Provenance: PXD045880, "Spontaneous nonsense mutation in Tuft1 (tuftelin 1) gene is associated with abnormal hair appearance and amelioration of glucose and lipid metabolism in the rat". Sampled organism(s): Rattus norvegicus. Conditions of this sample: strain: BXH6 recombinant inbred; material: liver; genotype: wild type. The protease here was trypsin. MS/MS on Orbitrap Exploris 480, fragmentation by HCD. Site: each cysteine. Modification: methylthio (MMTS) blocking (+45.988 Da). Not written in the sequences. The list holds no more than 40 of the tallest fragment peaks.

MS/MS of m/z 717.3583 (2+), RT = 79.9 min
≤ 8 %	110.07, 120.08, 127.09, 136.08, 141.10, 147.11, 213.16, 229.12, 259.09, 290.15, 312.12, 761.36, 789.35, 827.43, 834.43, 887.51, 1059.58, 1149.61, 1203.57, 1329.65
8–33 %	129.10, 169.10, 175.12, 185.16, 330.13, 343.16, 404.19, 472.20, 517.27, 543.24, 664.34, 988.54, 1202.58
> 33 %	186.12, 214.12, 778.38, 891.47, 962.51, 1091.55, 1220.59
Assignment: NVEEAINFINDR
Chance of being right: 0.99
Molecular formula: C61H96N18O22; Calculated mass: 1432.6947 Da; Cleavages seen: 10 of 11; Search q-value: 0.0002; Source protein: Aldehyde dehydrogenase family 3 member A2 (Aldh3a2, P30839); Location: 344-355; Precursor neutral mass: 1432.702 Da
Assigned peaks: 120.08: imm F | 175.12: y1 | 186.12: a2 | 214.12: b2 | 229.12: VE internal | 259.09: EE internal | 290.15: y2 | 312.12: EEA-H2O internal | 330.13: EEA internal | 343.16: b3 | 404.19: y3 | 472.20: b4 | 517.27: y4 | 543.24: b5 | 664.34: y5 | 761.36: y6-NH3 | 778.38: y6 | 891.47: y7 | 962.51: y8 | 1091.55: y9 | 1202.58: y10-H2O | 1203.57: y10-NH3 | 1220.59: y10